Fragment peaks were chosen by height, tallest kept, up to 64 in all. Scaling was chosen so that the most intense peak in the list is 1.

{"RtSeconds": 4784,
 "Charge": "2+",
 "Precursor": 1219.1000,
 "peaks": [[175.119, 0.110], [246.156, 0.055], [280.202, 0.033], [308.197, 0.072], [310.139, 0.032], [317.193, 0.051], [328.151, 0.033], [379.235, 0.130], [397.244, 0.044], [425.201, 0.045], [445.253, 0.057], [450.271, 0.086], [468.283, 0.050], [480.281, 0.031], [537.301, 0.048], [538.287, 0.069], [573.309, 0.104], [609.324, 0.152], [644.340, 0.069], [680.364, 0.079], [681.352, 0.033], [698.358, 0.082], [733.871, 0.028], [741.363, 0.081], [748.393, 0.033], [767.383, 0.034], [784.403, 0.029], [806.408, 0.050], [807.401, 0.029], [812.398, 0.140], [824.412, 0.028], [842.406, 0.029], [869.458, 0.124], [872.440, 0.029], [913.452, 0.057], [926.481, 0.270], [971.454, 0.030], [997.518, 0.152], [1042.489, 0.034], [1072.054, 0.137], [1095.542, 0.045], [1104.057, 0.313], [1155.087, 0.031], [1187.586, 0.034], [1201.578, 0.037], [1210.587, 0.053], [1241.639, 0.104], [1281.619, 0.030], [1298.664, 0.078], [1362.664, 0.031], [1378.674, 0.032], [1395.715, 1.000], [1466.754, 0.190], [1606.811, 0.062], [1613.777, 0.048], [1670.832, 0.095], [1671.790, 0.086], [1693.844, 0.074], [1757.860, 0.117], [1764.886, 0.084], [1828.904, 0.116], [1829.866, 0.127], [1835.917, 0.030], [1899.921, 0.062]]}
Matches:
#1 (ac)-STPPLAASGM(ox)APGPFAGPQAQQAAR, 0.99
Modified residues: acetylation on the N-terminus and oxidation on M10
Elemental formula: C105H165N31O34S
Theoretical neutral mass: 2436.1856 Da
Error: -0.1 ppm
Share of listed intensity explained: 79%
Backbone bonds with an ion: 20 of 24
Protein match: Mediator of RNA polymerase II transcription subunit 30 (MED30, Q96HR3)
Location: 2-26
Organism: Homo sapiens
Residues the ladder does not order: S1-T2, S8-G9, P14-F15, P18-Q19
Identified fragments: 175.119: y1 | 246.156: y2 | 308.197: int. PPL | 310.139: b3-18 | 317.193: y3 | 328.151: b3 | 379.235: int. PPLA | 425.201: b4 | 445.253: y4 | 450.271: int. PPLAA | 537.301: int. PPLAAS | 538.287: b5 | 573.309: y5 | 609.324: b6 | 644.340: y6 | 680.364: b7 | 698.358: y14^2 | 733.871: y15^2 | 806.408: b9-18 | 807.401: y16^2 | 824.412: b9 | 869.458: y8 | 926.481: y9 | 971.454: b10 | 997.518: y10 | 1042.489: b11 | 1072.054: y23-64^2 | 1095.542: y23-17^2 | 1104.057: y23^2 | 1210.587: precursor-17^2 | 1241.639: y12 | 1281.619: y13-17 | 1298.664: y13 | 1378.674: y14-17 | 1395.715: y14 | 1466.754: y15 | 1606.811: y17-64 | 1613.777: y16 | 1693.844: y18-64 | 1757.860: y18 | 1764.886: y19-64 | 1835.917: y20-64 | 1899.921: y20

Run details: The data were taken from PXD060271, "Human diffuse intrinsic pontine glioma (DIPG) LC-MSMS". Sample from Homo sapiens. The digesting enzyme was trypsin. Which instrument and fragmentation? Q Exactive HF and HCD.